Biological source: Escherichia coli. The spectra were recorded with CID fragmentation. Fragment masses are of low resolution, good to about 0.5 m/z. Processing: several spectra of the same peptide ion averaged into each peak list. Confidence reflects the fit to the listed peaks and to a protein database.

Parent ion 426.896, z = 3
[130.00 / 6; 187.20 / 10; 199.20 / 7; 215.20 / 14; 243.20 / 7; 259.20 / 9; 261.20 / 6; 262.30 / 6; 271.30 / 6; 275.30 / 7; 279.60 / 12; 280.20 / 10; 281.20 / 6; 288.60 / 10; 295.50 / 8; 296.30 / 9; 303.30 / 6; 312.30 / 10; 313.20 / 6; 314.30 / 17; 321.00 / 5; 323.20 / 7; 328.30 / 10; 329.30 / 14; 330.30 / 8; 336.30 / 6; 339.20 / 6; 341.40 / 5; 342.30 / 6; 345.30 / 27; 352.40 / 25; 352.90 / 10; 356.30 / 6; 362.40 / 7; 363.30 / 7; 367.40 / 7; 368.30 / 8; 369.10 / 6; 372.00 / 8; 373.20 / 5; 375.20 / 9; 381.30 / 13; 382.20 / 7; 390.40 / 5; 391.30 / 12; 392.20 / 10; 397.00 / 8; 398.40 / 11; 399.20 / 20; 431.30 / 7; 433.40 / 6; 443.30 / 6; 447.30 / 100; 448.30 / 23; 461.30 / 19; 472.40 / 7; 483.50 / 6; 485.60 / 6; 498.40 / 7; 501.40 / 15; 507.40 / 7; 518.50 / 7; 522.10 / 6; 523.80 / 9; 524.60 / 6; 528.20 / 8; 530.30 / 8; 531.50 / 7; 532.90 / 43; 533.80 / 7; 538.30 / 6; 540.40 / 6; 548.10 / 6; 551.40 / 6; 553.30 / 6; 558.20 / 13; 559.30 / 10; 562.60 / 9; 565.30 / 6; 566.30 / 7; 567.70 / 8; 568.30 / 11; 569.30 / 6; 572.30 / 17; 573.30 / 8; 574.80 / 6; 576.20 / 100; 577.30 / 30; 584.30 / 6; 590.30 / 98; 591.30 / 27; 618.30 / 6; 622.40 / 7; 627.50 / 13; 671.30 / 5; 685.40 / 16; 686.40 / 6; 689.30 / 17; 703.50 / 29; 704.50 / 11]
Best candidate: TLVFELEWNK - 99%
PTMs: none | Formula: C61H91N13O17
Interpreted peaks:
447.30: y3
576.20: y4
590.30: b5
532.90: y8^2
577.30: y4 iso1
703.50: b6
591.30: b5 iso1
345.30: y5^2
352.40: b6^2
448.30: y3 iso1
461.30: b4
689.30: y5
314.30: b3
215.20: b2
704.50: b6 iso1
187.20: a2
261.20: y2